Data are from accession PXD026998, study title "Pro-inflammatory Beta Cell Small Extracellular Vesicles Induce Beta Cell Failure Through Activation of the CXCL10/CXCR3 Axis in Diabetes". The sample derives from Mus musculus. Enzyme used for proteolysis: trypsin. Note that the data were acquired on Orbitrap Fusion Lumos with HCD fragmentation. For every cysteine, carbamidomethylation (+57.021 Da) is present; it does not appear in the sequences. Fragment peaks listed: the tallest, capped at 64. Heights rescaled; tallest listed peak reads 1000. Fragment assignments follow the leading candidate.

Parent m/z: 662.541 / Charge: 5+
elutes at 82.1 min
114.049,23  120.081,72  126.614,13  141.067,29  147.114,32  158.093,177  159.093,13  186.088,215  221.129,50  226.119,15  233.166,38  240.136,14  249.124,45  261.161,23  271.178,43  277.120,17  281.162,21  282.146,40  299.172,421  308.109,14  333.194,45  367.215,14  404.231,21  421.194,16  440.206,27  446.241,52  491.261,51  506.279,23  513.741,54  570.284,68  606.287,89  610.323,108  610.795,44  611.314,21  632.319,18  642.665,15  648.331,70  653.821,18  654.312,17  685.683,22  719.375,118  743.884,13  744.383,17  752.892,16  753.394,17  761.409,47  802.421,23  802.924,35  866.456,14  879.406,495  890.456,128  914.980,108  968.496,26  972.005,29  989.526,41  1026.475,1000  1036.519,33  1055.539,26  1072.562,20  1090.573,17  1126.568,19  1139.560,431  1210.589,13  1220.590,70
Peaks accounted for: 158.093 y1-17, 890.456 b7, 914.980 y16(2+), 610.323 y16(3+), 120.081 immonium F, 648.331 b5, 761.409 b6, 989.526 b8, 802.924 y14(2+) isotope, 1036.519 y18(2+), 972.005 y17(2+), 1055.539 y9, 968.496 y8, 802.421 y14(2+), 506.279 y4, 1072.562 b9-18, 1126.568 y10, 632.319 y11(2+), 753.394 y13(2+) isotope, 744.383 b6-17, 1090.573 b9, 752.892 y13(2+), 866.456 y15(2+), 159.093 immonium W, 743.884 y13-18(2+)
Assignment: ARFSWIEVTFENPQVQIHASPEHVVMTR (confidence 99%)
Chemical formula: C149H226N42O42S
Calculated monoisotopic mass: 3307.6561 Da
Backbone bonds with an ion: 16 of 27
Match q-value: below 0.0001
From protein: Inter-alpha-trypsin inhibitor heavy chain H4 (ITIH4, Q3T052)
Taxon: Bos taurus
Measured neutral mass: 3307.669 Da
Stretches of unproven order: A1-W5, Q16-I17, P21-V24, V25-R28
Apparently also in the isolation window: NALFCLDSAWK, charge 2, m/z 662.82; its peaks: 147.114 y1, 186.088 b2, 299.172 b3, 333.194 y2, 404.231 y3, 446.241 b4, 491.261 y4, 606.287 y5, 719.375 y6, 879.406 y7, 1026.475 y8, 1139.560 y9